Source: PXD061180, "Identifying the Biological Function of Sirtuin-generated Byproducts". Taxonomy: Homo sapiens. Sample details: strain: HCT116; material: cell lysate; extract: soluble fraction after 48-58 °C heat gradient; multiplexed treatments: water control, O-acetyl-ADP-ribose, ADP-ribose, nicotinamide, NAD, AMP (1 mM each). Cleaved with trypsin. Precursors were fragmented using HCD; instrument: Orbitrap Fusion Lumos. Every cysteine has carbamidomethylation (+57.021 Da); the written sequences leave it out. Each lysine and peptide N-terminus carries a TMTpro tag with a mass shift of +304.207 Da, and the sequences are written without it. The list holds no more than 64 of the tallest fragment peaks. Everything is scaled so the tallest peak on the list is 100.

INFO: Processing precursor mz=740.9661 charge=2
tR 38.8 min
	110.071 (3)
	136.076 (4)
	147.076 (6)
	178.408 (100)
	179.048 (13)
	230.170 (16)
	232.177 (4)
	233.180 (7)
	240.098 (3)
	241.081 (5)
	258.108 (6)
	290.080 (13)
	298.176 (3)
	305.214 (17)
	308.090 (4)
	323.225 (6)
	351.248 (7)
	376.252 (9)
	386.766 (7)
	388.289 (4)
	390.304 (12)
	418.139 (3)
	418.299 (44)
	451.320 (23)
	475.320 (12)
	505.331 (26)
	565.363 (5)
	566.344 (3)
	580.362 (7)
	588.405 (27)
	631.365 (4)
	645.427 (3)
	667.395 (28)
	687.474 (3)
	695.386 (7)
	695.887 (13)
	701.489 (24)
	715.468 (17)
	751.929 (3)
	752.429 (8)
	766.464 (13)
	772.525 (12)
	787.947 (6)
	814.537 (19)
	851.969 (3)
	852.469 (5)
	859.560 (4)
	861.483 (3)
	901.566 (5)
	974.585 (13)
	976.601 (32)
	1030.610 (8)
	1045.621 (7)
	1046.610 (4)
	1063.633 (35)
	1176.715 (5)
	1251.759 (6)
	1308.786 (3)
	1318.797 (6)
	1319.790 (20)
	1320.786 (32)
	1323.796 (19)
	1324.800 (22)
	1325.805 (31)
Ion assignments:
451.320  y1 +K
580.362  y2 +E
667.395  y3 +S
766.464  y4 +V
976.601  y6 +PL
1063.633  y7 +S
418.299  b1 +I
505.331  b2 +S
715.468  b4 +PL
814.537  b5 +V
901.566  b6 +S
1030.610  b7 +E
1045.621  y7-H2O
1046.610  y7-NH3
390.304  a1
687.474  a4
298.176  internal SPL
305.214  tag ion
Proposed peptide: ISPLVSEK
Chance of being right: 99%
Mods: only the fixed ones | Elemental formula: C55[13C]14H119N11[15N]4O19 | Error: +1.3 ppm | Explained intensity: 37% | Bonds covered: 6 of 7 | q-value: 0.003 | From protein: Ubiquitin carboxyl-terminal hydrolase 10 (USP10, Q14694) | Protein positions: 369-376 | Organism: Homo sapiens | Order taken from the database: P3-L4